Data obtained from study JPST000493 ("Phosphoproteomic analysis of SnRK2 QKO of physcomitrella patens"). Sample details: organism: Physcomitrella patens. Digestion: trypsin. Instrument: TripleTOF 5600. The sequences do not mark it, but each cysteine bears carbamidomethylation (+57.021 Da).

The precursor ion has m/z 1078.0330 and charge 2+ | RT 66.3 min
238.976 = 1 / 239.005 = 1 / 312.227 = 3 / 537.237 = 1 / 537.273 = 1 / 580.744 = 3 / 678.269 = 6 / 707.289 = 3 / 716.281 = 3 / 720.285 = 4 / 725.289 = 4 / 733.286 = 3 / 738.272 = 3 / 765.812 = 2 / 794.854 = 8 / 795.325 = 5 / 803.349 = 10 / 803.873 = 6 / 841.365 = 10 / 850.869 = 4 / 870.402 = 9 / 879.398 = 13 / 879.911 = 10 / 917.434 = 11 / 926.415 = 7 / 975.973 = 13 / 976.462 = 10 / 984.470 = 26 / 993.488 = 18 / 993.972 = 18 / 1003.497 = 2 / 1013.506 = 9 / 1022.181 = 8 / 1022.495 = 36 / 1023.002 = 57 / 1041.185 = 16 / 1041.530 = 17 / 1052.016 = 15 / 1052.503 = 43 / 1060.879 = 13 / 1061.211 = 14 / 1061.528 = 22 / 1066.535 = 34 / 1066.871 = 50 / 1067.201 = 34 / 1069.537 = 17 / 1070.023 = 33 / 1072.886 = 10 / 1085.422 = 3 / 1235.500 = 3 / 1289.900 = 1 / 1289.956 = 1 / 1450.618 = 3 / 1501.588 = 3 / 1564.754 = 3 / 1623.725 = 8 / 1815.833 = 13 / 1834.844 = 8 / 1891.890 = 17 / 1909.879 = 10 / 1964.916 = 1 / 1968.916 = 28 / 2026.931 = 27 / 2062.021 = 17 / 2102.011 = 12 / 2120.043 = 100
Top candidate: not identified
Observed mass: 2154.051 Da